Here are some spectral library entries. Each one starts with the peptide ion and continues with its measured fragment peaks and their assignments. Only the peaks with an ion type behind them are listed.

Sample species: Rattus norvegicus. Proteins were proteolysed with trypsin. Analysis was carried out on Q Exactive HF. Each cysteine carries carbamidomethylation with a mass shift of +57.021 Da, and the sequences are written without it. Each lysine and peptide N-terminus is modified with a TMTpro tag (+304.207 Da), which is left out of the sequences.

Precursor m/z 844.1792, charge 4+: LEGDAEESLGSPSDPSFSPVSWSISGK
  <mz>120.081</mz><i>22</i> (imm F)
  <mz>159.092</mz><i>24</i> (imm W)
  <mz>173.128</mz><i>10</i> (internal SL-CO)
  <mz>185.092</mz><i>11</i> (internal SP)
  <mz>201.087</mz><i>8</i> (internal AE)
  <mz>201.123</mz><i>8</i> (internal SL)
  <mz>259.092</mz><i>9</i> (internal EE)
  <mz>266.150</mz><i>7</i> (internal SPV-H2O)
  <mz>282.108</mz><i>9</i> (internal PSD-H2O)
  <mz>284.161</mz><i>8</i> (internal SPV)
  <mz>300.119</mz><i>18</i> (internal PSD)
  <mz>305.215</mz><i>14</i> (intact tag)
  <mz>418.299</mz><i>19</i> (b(1))
  <mz>419.193</mz><i>10</i> (internal PSFS)
  <mz>451.320</mz><i>57</i> (y(1))
  <mz>508.342</mz><i>57</i> (y(2))
  <mz>547.341</mz><i>16</i> (b(2))
  <mz>595.374</mz><i>100</i> (y(3))
  <mz>708.458</mz><i>28</i> (y(4))
  <mz>719.390</mz><i>60</i> (b(4))
  <mz>790.427</mz><i>71</i> (b(5))
  <mz>795.491</mz><i>34</i> (y(5))
  <mz>919.468</mz><i>59</i> (b(6))
  <mz>981.571</mz><i>11</i> (y(6))
  <mz>1048.512</mz><i>40</i> (b(7))
  <mz>1068.603</mz><i>15</i> (y(7))
  <mz>1117.533</mz><i>52</i> (b(8)-H2O)
  <mz>1135.543</mz><i>41</i> (b(8))
  <mz>1248.630</mz><i>14</i> (b(9))
  <mz>1264.724</mz><i>17</i> (y(9))
  <mz>1305.650</mz><i>10</i> (b(10))
  <mz>1392.681</mz><i>15</i> (b(11))
  <mz>1673.782</mz><i>7</i> (b(14)-H2O)
How sure: 99%

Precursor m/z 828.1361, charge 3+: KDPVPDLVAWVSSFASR
  <mz>120.081</mz><i>50</i> (imm F)
  <mz>159.092</mz><i>13</i> (imm W)
  <mz>175.119</mz><i>17</i> (y(1))
  <mz>305.215</mz><i>20</i> (intact tag)
  <mz>654.320</mz><i>10</i> (y(6))
  <mz>753.391</mz><i>14</i> (y(7))
  <mz>852.543</mz><i>85</i> (b(2))
  <mz>939.469</mz><i>25</i> (y(8))
  <mz>1010.505</mz><i>35</i> (y(9))
  <mz>1020.670</mz><i>36</i> (a(4))
  <mz>1048.665</mz><i>53</i> (b(4))
  <mz>1109.573</mz><i>15</i> (y(10))
  <mz>1222.660</mz><i>37</i> (y(11))
  <mz>1260.744</mz><i>34</i> (b(6))
  <mz>1373.826</mz><i>17</i> (b(7))
  <mz>1434.739</mz><i>100</i> (y(13))
  <mz>1543.936</mz><i>20</i> (b(9))
  <mz>1630.861</mz><i>79</i> (y(15))
How sure: 99%

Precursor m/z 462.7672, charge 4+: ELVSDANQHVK
  <mz>110.071</mz><i>15</i> (imm H)
  <mz>175.071</mz><i>3</i> (internal SD-CO)
  <mz>186.087</mz><i>2</i> (internal AN)
  <mz>203.066</mz><i>7</i> (internal SD)
  <mz>209.139</mz><i>3</i> (internal HV-CO)
  <mz>237.134</mz><i>2</i> (internal HV)
  <mz>243.108</mz><i>2</i> (internal NQ)
  <mz>274.103</mz><i>4</i> (internal SDA)
  <mz>305.214</mz><i>8</i> (intact tag)
  <mz>388.146</mz><i>4</i> (internal SDAN)
  <mz>406.262</mz><i>9</i> (a(1))
  <mz>434.257</mz><i>90</i> (b(1))
  <mz>451.205</mz><i>3</i> (internal ANQH)
  <mz>451.320</mz><i>49</i> (y(1))
  <mz>519.346</mz><i>15</i> (a(2))
  <mz>529.329</mz><i>2</i> (b(2)-H2O)
  <mz>547.341</mz><i>100</i> (b(2))
  <mz>549.796</mz><i>2</i> (y(7)-NH3++)
  <mz>550.388</mz><i>38</i> (y(2))
  <mz>618.414</mz><i>2</i> (a(3))
  <mz>646.409</mz><i>12</i> (b(3))
  <mz>687.447</mz><i>36</i> (y(3))
  <mz>798.477</mz><i>8</i> (y(4)-NH3)
  <mz>815.505</mz><i>3</i> (y(4))
  <mz>912.521</mz><i>2</i> (y(5)-NH3)
  <mz>929.548</mz><i>5</i> (y(5))
  <mz>983.559</mz><i>3</i> (y(6)-NH3)
  <mz>1000.585</mz><i>14</i> (y(6))
  <mz>1115.612</mz><i>9</i> (y(7))
  <mz>1185.618</mz><i>8</i> (y(8)-NH3)
  <mz>1202.644</mz><i>32</i> (y(8))
  <mz>1301.712</mz><i>2</i> (y(9))
How sure: 99%

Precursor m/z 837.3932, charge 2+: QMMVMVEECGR
  <mz>158.092</mz><i>2</i> (y(1)-NH3)
  <mz>175.119</mz><i>7</i> (y(1))
  <mz>232.140</mz><i>2</i> (y(2))
  <mz>305.214</mz><i>9</i> (intact tag)
  <mz>375.144</mz><i>3</i> (y(3)-NH3)
  <mz>392.171</mz><i>10</i> (y(3))
  <mz>405.278</mz><i>2</i> (a(1))
  <mz>433.273</mz><i>11</i> (b(1))
  <mz>521.213</mz><i>9</i> (y(4))
  <mz>564.312</mz><i>6</i> (b(2))
  <mz>650.256</mz><i>3</i> (y(5))
  <mz>667.358</mz><i>2</i> (a(3))
  <mz>695.354</mz><i>10</i> (b(3))
  <mz>749.324</mz><i>4</i> (y(6))
  <mz>794.423</mz><i>11</i> (b(4))
  <mz>880.364</mz><i>7</i> (y(7))
  <mz>925.462</mz><i>11</i> (b(5))
  <mz>979.432</mz><i>7</i> (y(8))
  <mz>1024.529</mz><i>5</i> (b(6))
  <mz>1110.473</mz><i>9</i> (y(9))
  <mz>1153.574</mz><i>4</i> (b(7))
  <mz>1241.514</mz><i>16</i> (y(10))
  <mz>1282.616</mz><i>3</i> (b(8))
  <mz>1673.776</mz><i>100</i> (prec)
How sure: 99%